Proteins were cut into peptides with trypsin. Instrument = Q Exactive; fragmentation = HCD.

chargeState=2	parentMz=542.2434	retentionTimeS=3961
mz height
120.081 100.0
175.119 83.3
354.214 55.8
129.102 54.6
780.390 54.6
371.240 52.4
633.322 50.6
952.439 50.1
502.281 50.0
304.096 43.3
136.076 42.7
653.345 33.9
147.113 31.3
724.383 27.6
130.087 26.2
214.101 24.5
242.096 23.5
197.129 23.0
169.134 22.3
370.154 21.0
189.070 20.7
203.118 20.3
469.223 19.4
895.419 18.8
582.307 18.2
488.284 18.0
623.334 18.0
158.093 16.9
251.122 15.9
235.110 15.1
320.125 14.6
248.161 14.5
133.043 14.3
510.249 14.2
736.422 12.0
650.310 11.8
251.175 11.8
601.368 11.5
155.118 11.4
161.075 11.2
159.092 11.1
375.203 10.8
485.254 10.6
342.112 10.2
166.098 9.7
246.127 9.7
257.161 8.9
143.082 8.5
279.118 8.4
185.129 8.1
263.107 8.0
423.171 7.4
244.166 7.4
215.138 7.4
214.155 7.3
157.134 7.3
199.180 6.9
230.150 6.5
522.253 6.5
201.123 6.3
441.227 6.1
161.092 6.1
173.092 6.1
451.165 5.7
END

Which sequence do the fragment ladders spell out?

The precursor's neutral mass is 1082.472 Da, given m/z 542.2434 and charge 2+.

Reading the y ions from the C-terminus, with water plus a proton (19.018) as the start:
y1 175.119: +156.101 = R
y3 371.240: +196.121 = possibly P + V (order not shown)
y4 502.281: +131.041 = M
y5 633.322: +131.041 = M
y6 780.390: +147.068 = F
y7 895.419: +115.029 = D
y8 952.439: +57.020 = G
Delta (MH+ - last y): 131.04 = M

Take a proton (1.007) as the start and read the b series from the N-terminus:
b2 189.070: +188.063 = possibly G + M, or S + T (order not shown)
b3 304.096: +115.026 = D
b4 451.165: +147.069 = F

Together the steps give MGDFMM<gap 196.121>R, with each open stretch written as its mass.

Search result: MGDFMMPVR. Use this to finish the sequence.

196.121 = PV (calculated 196.121)
Total: 1082.471 Da calculated, 1082.472 Da from the precursor.

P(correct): 99%
Peak labels:
  120.081 immonium F
  158.093 y1-17
  161.075 a2
  169.134 internal PV-28
  175.119 y1
  189.070 b2
  197.129 internal PV
  251.122 internal FM-28
  257.161 y2-17
  279.118 internal FM
  304.096 b3
  320.125 internal GDF
  354.214 y3-17
  371.240 y3
  423.171 a4
  451.165 b4
  485.254 y4-17
  502.281 y4
  633.322 y5
  780.390 y6
  895.419 y7
  952.439 y8